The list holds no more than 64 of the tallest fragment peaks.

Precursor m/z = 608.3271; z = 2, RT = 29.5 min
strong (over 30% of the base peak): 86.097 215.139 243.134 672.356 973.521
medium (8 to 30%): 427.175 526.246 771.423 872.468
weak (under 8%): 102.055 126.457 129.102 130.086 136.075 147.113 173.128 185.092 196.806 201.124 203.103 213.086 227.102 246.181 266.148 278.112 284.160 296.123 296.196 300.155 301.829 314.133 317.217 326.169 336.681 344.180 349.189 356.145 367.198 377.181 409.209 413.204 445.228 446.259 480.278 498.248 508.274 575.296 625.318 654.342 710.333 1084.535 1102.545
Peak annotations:
86.097 → Imm-L/I
102.055 → Imm-E
129.102 → y1-18
130.086 → y1-17
147.113 → y1
173.128 → int TV-28
185.092 → int TT-18
201.124 → int TV
203.103 → int TT
215.139 → a2
227.102 → int PE
243.134 → b2
246.181 → y2
300.155 → int EAV
317.217 → y3
326.169 → b3-18
336.681 → y6^2+
344.180 → b3
356.145 → int PEE
445.228 → b4
446.259 → y4
526.246 → int PEEAV
575.296 → y5
654.342 → y6-18
672.356 → y6
771.423 → y7
872.468 → y8
973.521 → y9
Potential peptides:
1. IETTVPEEAVK, firm, 99%
Molecular formula: C53H90N12O20 | Calculated monoisotopic mass: 1214.6394 Da | Error: +0.2 ppm | Bonds covered: 9 of 10 | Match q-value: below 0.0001 | Source protein: Ornithine carbamoyltransferase, mitochondrial (SMACR_02389, A0A8S8ZQK0) | Species: Sordaria macrospora | Termini: one end was not made by the enzyme | Residues the ladder does not order: I1-E2

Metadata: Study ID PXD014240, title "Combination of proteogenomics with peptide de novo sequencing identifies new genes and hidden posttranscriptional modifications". This one is from Sordaria macrospora. The sample: strain: R19027 (wild type); genotype: wild type; genome: PRJNA391581; material: mycelium; time: 7 days; medium: BMM liquid medium; method: trypsin digestion, pH 8. The enzyme used for digestion was trypsin.